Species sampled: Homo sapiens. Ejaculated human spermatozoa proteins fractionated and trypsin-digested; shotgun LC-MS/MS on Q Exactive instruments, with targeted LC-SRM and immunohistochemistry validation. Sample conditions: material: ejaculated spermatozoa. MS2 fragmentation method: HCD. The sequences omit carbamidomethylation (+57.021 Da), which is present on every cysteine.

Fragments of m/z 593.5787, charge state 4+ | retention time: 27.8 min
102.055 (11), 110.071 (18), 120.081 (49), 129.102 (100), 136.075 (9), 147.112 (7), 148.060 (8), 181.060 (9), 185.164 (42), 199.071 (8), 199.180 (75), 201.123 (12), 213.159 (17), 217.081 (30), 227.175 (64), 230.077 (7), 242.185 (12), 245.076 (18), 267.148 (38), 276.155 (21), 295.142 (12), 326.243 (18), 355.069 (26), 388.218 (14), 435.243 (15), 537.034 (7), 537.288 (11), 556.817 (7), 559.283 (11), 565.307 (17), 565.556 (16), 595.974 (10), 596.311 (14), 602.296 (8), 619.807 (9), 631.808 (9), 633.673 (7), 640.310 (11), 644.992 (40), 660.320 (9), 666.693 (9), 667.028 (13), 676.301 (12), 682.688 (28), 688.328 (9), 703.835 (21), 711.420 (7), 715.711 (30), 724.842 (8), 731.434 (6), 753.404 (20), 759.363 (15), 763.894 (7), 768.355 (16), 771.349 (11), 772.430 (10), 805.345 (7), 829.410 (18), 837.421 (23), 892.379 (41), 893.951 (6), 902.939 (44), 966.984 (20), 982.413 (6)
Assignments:
| m/z | ion |
|---|---|
| 102.055 | E immonium |
| 110.071 | H immonium |
| 148.060 | y1 |
| 199.180 | a2 |
| 227.175 | b2 |
| 276.155 | y2 |
| 326.243 | b3 |
| 537.034 | y19⁴⁺ |
| 537.288 | y19⁴⁺ isotope |
| 565.307 | y20⁴⁺ |
| 565.556 | y20⁴⁺ isotope |
| 602.296 | y16³⁺ |
| 619.807 | y10²⁺ |
| 644.992 | y17³⁺ |
| 682.688 | y18³⁺ |
| 715.711 | y19³⁺ |
| 753.404 | y20³⁺ |
| 837.421 | y15²⁺ |
| 902.939 | y16²⁺ |
| 966.984 | y17²⁺ |
| 982.413 | y8 |
Match: ILVIKMGVAAHKKSHEESHKE
Estimated confidence: 99%
Modifications: none | Explained intensity: 41% | Protein: Protein S100-A8 (S100A8, P05109) | Location: 73-93 | Taxon: Homo sapiens | Measured neutral mass: 2370.286 Da | Residues the ladder does not order: G7-H11, S14-H19